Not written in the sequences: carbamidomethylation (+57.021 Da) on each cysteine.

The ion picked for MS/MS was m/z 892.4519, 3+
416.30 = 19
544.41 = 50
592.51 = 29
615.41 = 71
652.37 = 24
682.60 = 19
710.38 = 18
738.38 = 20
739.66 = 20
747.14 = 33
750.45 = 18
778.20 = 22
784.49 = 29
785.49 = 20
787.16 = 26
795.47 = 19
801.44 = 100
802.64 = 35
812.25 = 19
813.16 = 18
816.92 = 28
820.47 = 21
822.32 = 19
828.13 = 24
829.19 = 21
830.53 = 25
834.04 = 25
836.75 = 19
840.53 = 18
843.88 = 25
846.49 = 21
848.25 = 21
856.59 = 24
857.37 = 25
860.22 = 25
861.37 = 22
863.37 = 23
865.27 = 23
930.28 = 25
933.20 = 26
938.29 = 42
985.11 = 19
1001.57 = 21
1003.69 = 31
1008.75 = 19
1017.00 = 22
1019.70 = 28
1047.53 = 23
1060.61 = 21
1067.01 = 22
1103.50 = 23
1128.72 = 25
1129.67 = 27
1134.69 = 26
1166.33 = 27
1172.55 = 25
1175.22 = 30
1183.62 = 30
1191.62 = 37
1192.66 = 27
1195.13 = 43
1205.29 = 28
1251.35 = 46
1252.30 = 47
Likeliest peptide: DIVQTLNEGNVTSLGDFAWAQQLR, 0.90
Matched intensity: 36%; Bonds covered: 11 of 23; Source protein: Dynein heavy chain (TCDM_01279, V5BZ77); Residues: 1316-1339; Residues the ladder does not order: D1-L6, E8-V11, T12-L14, F17-A18, Q22-L23
Matched peaks: 416.30 y3; 544.41 y4; 615.41 y5; 801.44 y6; 1019.70 y8; 1134.69 y9; 1191.62 y10; 747.14 y13²⁺; 1003.69 y18²⁺; 784.49 b7; 1183.62 b11; 938.29 b18²⁺; 1251.35 b23²⁺; 1001.57 y8-H2O; 802.64 y6+i; 1192.66 y10+i

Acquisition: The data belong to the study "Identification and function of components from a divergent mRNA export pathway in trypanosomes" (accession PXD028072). In terms of species, the sample is from Trypanosoma cruzi Dm28c. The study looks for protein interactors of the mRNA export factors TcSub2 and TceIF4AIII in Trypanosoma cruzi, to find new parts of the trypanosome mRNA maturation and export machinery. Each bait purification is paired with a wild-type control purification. Cleaved with trypsin. Which instrument? LTQ Orbitrap XL ETD. Low-resolution MS/MS; allow 0.5 m/z on fragment masses.